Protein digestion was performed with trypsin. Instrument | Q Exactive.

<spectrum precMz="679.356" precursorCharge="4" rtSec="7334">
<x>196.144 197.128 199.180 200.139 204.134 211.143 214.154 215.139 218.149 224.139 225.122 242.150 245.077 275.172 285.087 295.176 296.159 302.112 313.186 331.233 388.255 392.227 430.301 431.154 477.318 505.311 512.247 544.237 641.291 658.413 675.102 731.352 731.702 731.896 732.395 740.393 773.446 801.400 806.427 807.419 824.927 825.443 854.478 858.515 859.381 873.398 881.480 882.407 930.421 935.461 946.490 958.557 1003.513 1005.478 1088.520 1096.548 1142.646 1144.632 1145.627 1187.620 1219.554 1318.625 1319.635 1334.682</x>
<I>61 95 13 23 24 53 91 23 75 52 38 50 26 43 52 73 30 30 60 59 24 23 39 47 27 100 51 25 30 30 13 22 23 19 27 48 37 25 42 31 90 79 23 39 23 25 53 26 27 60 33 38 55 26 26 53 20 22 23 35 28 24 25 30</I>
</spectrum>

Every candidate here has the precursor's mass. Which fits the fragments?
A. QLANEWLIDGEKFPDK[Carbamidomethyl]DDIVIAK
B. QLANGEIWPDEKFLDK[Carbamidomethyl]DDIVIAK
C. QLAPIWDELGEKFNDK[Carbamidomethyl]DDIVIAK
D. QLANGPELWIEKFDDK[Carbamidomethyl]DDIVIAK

C (QLAPIWDELGEKFNDK[Carbamidomethyl]DDIVIAK). Matches (b and y ions) = 9 for A, 9 for B, 16 for C and 11 for D.

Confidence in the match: 90%
Fragment annotation:
mz,ion
200.139,y2-H2O
211.143,int. PI
214.154,a2
218.149,y2
224.139,b2-H2O
225.122,b2-NH3
242.150,b2
245.077,int. DE
295.176,b3-H2O
296.159,b3-NH3
302.112,int. WD
313.186,b3
331.233,y3
392.227,b4-H2O
430.301,y4
431.154,int. WDE
505.311,b5-H2O
512.247,int. PIWD
544.237,int. IWDE
641.291,int. PIWDE
658.413,y6
675.102,parent-NH3(4+)
731.896,y12(2+)
732.395,y12(2+) iso1
773.446,y7
801.400,y20(3+)
806.427,b7-H2O
824.927,y14(2+)
881.480,y15(2+)
935.461,b8-H2O
958.557,y8
1003.513,y17(2+)
1096.548,y18(2+)
1187.620,y10
1334.682,y11